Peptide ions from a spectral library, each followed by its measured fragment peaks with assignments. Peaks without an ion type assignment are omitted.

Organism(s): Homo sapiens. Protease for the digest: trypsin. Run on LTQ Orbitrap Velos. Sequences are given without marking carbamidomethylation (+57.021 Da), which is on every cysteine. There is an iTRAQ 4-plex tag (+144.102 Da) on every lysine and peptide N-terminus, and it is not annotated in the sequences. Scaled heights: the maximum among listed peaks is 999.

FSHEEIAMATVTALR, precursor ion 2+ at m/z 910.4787
110.071	739	Imm-H
158.093	186	y1-NH3
173.093	141	int(AT)
175.119	999	y1
197.104	209	int(SH-CO)
201.123	87	int(TV)
203.085	115	int(AM)
207.088	118	int(SH-H2O)
225.098	572	int(SH)
239.114	131	int(HE-CO)
249.099	173	int(HE-H2O)
259.094	88	int(EE)
264.183	289	a1
267.109	291	int(HE)
271.177	224	y2-NH3
288.203	107	y2
292.179	651	b1
342.213	85	y3-NH3
351.217	84	a2
354.140	303	int(SHE)
359.241	140	y3
361.201	109	b2-H2O
378.141	300	int(HEE-H2O)
379.211	306	b2
396.153	113	int(HEE)
460.289	171	y4
479.742	457	b7²⁺
483.184	261	int(SHEE)
488.275	752	a3
498.259	161	b3-H2O
516.270	418	b3
559.357	93	y5
617.317	173	a4
645.312	532	b4
660.404	135	y6
731.444	272	y7
746.358	125	a5
774.355	591	b5
862.483	238	y8
887.435	144	b6
933.520	445	y9
958.474	106	b7
1046.607	133	y10
1175.647	190	y11
1304.692	134	y12
Confidence in the match: very strong